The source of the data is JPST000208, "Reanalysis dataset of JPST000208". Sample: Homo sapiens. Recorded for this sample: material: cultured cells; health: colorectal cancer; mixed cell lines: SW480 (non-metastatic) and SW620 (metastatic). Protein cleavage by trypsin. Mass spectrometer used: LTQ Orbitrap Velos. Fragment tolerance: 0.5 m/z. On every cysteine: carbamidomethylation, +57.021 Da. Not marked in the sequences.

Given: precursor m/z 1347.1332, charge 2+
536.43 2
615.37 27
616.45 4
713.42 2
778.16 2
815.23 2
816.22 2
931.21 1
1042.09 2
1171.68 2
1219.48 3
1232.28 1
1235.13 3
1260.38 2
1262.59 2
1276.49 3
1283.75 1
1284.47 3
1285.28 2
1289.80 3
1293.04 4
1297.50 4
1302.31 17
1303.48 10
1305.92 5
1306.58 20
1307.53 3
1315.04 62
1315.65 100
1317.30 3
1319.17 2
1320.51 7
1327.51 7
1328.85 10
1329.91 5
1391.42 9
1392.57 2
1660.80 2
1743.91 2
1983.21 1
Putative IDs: {"SHFEQWGTLTDCVVM[Oxidation]RDPNTKR": "probable, 90%"}
PTMs: oxidation on M15 | Chemical formula: C114H177N35O37S2 | Calculated monoisotopic mass: 2692.2486 Da | Mass error: +1.2 ppm | Matched intensity: 22% | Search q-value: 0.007 | Residues whose order the peaks leave open: S1-H2, F3-W6, G7-D11, C12-D17, P18-R22
Identified fragments:
y5 615.37
b11 1302.31
b11 M+1 1303.48
y11 1391.42
y5 M+1 616.45
y20^2 1235.13
b11-H2O 1284.47
y11 M+1 1392.57
b6 815.23